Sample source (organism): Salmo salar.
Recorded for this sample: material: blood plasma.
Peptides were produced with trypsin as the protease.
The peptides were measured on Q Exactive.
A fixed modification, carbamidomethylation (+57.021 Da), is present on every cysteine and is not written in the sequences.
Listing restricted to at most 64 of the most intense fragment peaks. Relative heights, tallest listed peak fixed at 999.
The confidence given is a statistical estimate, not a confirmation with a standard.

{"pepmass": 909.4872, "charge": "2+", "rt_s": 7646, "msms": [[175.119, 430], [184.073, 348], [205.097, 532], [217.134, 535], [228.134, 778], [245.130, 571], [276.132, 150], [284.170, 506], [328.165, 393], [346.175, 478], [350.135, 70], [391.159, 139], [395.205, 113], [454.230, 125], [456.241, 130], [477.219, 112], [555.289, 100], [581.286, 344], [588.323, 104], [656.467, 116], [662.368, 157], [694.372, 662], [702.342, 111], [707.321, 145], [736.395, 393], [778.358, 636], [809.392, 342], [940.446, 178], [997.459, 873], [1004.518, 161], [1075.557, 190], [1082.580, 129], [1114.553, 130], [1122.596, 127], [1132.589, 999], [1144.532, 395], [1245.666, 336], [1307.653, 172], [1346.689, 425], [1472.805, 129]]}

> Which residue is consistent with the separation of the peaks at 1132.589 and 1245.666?
The residue mass of leucine or isoleucine (L/I) is 113.084, which matches the gap of 113.077.

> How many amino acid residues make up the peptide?
16 residues long.

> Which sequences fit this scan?
1. LNPFTLGALIAMYEHK (0.99)

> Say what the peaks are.
b2 = 228.134 | y2 = 284.170 | internal PFT-H2O = 328.165 | internal PFT = 346.175 | y3-H2O = 395.205 | b5-H2O = 555.289 | y5 = 707.321 | y6 = 778.358 | y8 = 1004.518 | y9 = 1075.557 | y10-H2O = 1114.553 | y10 = 1132.589 | y11 = 1245.666 | y12 = 1346.689

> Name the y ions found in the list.
y2, y5, y6, y8, y9, y10, y11 and y12.

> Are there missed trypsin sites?
No, none.

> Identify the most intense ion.
m/z 1132.589 is labelled y10, which refers to the last 10 residues (GALIAMYEHK), charge 1+.